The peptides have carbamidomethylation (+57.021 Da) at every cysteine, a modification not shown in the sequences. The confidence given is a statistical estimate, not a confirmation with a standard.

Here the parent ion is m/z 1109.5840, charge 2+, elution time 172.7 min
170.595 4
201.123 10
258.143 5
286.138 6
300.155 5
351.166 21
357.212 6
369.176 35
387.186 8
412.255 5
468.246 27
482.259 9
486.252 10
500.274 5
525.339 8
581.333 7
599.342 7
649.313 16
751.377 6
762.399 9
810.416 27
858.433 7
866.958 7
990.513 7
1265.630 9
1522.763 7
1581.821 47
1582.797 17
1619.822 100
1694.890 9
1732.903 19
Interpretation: EGVTVLPSGLQFEVLSTGEGAK, probability 90%
Monoisotopic mass: 2217.1529 Da
Precursor mass error: +0.3 ppm
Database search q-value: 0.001
Species: Pseudomonas aeruginosa
Labelled peaks:
| m/z | ion |
|---|---|
| 201.123 | y2-NH3 |
| 258.143 | a3 |
| 286.138 | b3 |
| 357.212 | int GVTV |
| 369.176 | b4-H2O |
| 387.186 | b4 |
| 468.246 | b5-H2O |
| 486.252 | b5 |
| 581.333 | b6-H2O |
| 599.342 | b6 |
| 649.313 | y7 |
| 762.399 | y8 |
| 810.416 | y16^2 |
| 858.433 | y17-NH3^2 |
| 866.958 | y17^2 |
| 990.513 | y10 |
| 1265.630 | y12 |
| 1522.763 | y15 |
| 1619.822 | y16 |
| 1732.903 | y17 |

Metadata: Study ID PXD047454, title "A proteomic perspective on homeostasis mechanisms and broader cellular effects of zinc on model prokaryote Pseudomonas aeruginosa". Sample: Pseudomonas aeruginosa PAO1. Conditions of this sample: material: cells; medium: M9 minimal medium; time: 16 h (mid-log phase). Proteins were digested with trypsin. Tandem mass spectra were obtained on Q Exactive.